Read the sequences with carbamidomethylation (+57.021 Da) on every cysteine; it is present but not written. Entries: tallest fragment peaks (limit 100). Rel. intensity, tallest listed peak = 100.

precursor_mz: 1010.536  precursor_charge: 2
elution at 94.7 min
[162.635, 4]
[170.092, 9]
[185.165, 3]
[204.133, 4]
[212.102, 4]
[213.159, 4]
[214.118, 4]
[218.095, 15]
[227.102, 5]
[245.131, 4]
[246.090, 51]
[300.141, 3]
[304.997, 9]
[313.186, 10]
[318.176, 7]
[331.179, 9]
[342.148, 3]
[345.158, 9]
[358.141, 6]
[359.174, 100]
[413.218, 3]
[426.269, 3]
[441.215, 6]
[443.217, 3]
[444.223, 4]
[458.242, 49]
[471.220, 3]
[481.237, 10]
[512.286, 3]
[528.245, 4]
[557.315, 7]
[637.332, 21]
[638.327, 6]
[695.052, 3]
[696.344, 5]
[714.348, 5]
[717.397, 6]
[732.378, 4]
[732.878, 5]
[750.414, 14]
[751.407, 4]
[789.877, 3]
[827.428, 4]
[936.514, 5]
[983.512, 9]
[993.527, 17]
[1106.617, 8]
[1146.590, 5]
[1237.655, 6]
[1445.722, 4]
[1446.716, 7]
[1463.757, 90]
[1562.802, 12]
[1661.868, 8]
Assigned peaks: y2 +GK 204.133; y3 +N 318.176; y4 +Y 481.237; y6 +GV 637.332; y7 +I 750.414; y9 +SV 936.514; y10 +G 993.527; y11 +I 1106.617; y12 +M 1237.655; y14 +PE 1463.757; y14 2+ 732.378; y15 +V 1562.802; y16 +V 1661.868; b2 +NM 246.090; b3 +I 359.174; b4 +V 458.242; b5 +V 557.315; y14-H2O 1445.722; y14-NH3 1446.716; b3-NH3 342.148; b4-NH3 441.215; a2 218.095; a3 331.179; internal IV-CO 185.165; internal IV 213.159; internal PE 227.102; internal MI 245.131; internal PEM 358.141; internal PEMIG 528.245; y14 2+ iso1 732.878
Likeliest peptide: NMIVVPEMIGSVIGVYNGK
Reliability: 99%
Mods: none
Calculated monoisotopic mass: 2019.0533 Da
Share of listed intensity explained: 80%
Bond coverage: 13 of 18

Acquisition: Protein digestion was performed with trypsin. The instrument in this experiment was Q Exactive HF-X; ions were fragmented by HCD.